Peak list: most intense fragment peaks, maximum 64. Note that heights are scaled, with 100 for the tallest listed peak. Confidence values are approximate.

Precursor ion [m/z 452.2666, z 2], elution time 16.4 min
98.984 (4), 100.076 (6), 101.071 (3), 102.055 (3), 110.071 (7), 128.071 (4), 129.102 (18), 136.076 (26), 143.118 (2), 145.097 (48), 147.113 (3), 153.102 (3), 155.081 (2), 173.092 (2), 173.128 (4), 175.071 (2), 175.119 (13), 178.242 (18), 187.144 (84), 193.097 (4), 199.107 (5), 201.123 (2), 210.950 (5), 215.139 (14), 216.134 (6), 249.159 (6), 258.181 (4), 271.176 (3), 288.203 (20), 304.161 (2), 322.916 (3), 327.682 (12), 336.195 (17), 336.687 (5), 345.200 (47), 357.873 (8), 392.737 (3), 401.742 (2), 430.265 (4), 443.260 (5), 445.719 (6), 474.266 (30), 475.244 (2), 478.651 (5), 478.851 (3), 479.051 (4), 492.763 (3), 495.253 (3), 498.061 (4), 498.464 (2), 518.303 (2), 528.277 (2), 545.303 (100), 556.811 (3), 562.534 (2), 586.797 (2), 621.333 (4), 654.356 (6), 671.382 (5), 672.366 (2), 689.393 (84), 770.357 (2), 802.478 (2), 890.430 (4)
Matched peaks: no ion series assigned
Candidate: no reliable match

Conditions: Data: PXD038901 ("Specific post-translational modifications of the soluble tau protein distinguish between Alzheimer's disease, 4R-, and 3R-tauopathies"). The sample was obtained from Homo sapiens. Sarkosyl fractionation of cortex; soluble tau immunoprecipitated (HJ8.7), insoluble pellet urea-solubilised; trypsin digestion; nanoLC C18, Orbitrap Fusion Lumos, DDA HCD for PTMs and SureQuant PRM with AQUA peptides for isoforms. Sample details: material: post mortem brain cortex. The digesting enzyme was trypsin. Setup: Orbitrap Fusion Lumos, HCD.